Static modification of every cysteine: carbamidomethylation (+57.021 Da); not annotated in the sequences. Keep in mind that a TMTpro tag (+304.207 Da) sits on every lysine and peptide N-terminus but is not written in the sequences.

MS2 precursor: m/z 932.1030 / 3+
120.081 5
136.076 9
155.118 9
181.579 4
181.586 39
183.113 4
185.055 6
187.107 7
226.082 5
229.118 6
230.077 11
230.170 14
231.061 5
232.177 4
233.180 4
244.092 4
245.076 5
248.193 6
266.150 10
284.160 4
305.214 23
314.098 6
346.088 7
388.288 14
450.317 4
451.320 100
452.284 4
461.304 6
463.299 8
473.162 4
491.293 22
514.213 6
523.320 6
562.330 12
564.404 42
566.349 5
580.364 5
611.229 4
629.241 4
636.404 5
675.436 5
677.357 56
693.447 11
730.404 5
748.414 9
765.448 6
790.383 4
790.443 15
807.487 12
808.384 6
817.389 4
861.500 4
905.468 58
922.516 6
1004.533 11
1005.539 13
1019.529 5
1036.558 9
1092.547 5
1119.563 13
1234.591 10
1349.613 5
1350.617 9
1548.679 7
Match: WADIDVDDDES[Phospho]INDNEIK
Reliability: high
PTMs: phosphorylation on S11; Formula: C104[13C]14H183N24[15N]4O47P; Explained intensity: 67%; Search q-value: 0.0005; From protein: Eukaryotic translation initiation factor 3 subunit G (PF3D7_0815600, Q8IAZ3); Residues: 8-25; Residues the ladder does not order: E10-I12
Peaks accounted for: 451.320 is y1 | 905.468 is b5 | 677.357 is b3 | 564.404 is y2 | 305.214 is cleaved tag | 491.293 is b1 | 790.443 is b4 | 1005.539 is b6 iso1 | 1119.563 is b7 | 562.330 is b2 | 807.487 is y4 | 1004.533 is b6 | 230.077 is int(ND) | 693.447 is y3 | 1234.591 is b8 | 1036.558 is y6 | 1350.617 is b9 iso1 | 463.299 is a1 | 346.088 is int(DDD) | 922.516 is y5 | 229.118 is int(DI) | 1349.613 is b9 | 226.082 is int(NE-H2O) | 1019.529 is y6-NH3 | 675.436 is y3-H2O | 231.061 is int(DD) | 245.076 is int(DE) | 244.092 is int(NE) | 473.162 is int(NDNE)

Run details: Material from Plasmodium falciparum 3D7 was analysed. Enzyme used for proteolysis: trypsin. Which instrument and fragmentation? Orbitrap Eclipse and HCD.